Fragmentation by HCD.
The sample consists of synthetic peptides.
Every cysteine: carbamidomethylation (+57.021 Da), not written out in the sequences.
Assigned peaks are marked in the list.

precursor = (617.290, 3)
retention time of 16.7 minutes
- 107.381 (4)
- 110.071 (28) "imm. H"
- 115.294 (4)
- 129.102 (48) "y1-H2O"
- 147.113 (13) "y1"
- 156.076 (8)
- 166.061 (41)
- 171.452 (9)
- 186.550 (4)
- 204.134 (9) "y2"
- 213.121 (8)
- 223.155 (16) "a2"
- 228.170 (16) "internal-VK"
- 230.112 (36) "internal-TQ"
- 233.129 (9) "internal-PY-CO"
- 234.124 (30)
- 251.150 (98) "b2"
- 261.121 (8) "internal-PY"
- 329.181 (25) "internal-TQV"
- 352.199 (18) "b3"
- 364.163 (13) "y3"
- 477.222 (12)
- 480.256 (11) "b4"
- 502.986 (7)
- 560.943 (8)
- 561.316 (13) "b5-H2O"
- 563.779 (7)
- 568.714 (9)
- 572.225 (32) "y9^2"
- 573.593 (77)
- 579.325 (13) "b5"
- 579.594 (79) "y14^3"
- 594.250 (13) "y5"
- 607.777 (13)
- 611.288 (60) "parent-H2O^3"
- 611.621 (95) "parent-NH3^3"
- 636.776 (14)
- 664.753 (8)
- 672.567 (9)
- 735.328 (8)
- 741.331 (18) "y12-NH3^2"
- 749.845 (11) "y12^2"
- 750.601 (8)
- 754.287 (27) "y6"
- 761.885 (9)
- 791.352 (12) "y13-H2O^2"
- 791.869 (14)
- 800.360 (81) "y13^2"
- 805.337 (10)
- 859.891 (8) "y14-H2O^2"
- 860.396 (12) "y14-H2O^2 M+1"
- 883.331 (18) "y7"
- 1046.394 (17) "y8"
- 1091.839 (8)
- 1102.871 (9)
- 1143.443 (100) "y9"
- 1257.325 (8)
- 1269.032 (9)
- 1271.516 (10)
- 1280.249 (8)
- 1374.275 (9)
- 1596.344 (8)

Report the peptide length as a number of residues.
The peptide is 15 residues long.

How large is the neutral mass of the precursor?
With 1.00728 as the proton mass, (m/z − 1.00728) × 3 = 1848.848 Da.

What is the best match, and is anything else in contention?
1) IHTQVKPYECTECGK (prob. 0.99)